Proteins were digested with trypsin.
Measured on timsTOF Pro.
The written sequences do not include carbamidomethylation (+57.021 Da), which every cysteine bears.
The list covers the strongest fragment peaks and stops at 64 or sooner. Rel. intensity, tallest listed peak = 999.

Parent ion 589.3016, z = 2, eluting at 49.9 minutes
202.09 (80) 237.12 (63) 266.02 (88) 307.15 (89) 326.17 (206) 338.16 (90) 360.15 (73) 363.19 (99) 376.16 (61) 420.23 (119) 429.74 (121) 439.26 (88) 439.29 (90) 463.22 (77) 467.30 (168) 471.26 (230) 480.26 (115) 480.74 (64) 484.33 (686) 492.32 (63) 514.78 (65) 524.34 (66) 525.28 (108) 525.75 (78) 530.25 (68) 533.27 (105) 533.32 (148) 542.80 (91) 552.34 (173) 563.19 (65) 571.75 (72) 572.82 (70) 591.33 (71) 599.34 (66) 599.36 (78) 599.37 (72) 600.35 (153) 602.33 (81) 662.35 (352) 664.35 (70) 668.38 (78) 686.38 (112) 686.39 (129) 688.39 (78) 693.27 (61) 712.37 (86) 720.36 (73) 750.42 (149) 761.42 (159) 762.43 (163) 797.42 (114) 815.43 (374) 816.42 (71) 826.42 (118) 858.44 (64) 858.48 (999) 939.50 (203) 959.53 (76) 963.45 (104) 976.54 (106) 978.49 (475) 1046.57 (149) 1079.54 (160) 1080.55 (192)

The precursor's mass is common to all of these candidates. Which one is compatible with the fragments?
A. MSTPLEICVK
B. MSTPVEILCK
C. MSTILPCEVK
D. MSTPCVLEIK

Candidate B.

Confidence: confident, 99%
Peak assignments: 307.15 = y2, 326.17 = int PVE, 420.23 = y3, 429.74 = y7^2+, 439.26 = int PVEI, 471.26 = y8-H2O^2+, 480.26 = y8^2+, 514.78 = y9-H2O^2+, 533.32 = y4, 552.34 = int PVEIL, 662.35 = y5, 712.37 = int PVEILC, 761.42 = y6, 858.48 = y7, 959.53 = y8, 1046.57 = y9